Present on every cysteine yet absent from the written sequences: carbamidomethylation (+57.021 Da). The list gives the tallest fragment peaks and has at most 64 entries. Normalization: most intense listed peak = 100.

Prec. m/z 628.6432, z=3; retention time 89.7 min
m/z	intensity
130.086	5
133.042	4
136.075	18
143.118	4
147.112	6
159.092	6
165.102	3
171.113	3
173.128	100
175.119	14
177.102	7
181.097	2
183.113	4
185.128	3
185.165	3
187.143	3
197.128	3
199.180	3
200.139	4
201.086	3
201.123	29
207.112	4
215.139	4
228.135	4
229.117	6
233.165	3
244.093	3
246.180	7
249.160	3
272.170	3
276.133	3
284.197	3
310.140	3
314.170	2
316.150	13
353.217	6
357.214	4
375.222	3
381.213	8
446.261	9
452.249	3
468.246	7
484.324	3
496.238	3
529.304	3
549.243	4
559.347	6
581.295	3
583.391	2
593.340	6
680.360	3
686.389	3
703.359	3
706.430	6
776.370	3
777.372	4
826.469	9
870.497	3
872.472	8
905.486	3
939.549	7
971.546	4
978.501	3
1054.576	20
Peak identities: {"133.04": "imm C(cam)", "136.08": "imm Y", "175.12": "y1", "276.13": "b2", "593.34": "y5", "706.43": "y6"}
Proposed sequence: FQPETIACACIYLAAR
Certainty: fairly high
Lower-ranked matches: none
Modified residues: only the fixed ones | Formula: C83H130N22O24S2 | Theoretical neutral mass: 1882.9070 Da | Mass error: +0.4 ppm | Explained intensity: 11% | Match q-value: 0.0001 | Protein's organism: Homo sapiens

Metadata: This sample is of Homo sapiens origin. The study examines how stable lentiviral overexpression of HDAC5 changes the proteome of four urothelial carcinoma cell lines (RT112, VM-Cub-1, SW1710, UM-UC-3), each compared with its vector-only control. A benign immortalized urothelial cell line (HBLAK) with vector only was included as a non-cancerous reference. Protease used: trypsin. These are HCD spectra acquired on Q Exactive.